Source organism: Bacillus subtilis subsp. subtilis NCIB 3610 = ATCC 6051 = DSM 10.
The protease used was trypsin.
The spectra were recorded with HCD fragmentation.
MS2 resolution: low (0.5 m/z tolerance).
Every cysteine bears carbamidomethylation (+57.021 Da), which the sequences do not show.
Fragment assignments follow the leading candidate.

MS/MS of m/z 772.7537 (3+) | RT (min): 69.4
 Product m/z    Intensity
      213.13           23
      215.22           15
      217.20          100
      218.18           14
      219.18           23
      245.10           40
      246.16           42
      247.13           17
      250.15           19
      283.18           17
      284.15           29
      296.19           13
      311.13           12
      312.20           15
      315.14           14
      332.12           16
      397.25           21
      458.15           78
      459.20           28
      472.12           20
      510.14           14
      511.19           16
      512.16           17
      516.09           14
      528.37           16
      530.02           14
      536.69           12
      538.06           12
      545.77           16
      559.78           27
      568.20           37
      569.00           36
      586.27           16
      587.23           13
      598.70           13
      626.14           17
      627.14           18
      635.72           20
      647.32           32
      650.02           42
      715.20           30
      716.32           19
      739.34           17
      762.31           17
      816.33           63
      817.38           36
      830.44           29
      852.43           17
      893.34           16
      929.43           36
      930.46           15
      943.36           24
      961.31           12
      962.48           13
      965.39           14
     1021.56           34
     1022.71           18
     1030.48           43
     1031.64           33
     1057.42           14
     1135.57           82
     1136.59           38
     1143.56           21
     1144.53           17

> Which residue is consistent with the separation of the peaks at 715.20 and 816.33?
The peaks are 101.13 apart, matching threonine (T) with residue mass 101.05.

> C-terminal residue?
Residue: lysine (K).

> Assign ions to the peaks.
246.16 -> y2 +VK, 458.15 -> y4 +PD, 586.27 -> y5 +Q, 715.20 -> y6 +E, 816.33 -> y7 +T, 929.43 -> y8 +L, 1030.48 -> y9 +T, 1143.56 -> y10 +L, 245.10 -> b2 +MI, 332.12 -> b3 +S, 647.32 -> b6 +SEV, 961.31 -> b9 +LNS, 538.06 -> b10++ +I, 568.20 -> y5-H2O, 943.36 -> b9-H2O, 217.20 -> a2, 459.20 -> y4 13C, 817.38 -> y7 13C, 930.46 -> y8 13C, 1031.64 -> y9 13C, 1144.53 -> y10 13C

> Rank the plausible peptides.
  MISSEVLNSIVLTLTEQPDVK: 99%

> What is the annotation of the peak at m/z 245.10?
At m/z 245.10 the ion is b2, which denotes the first 2 residues (MI), charge 1+.

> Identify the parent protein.
Spore germination protein GerM (gerM, P39072), residues 311 to 331.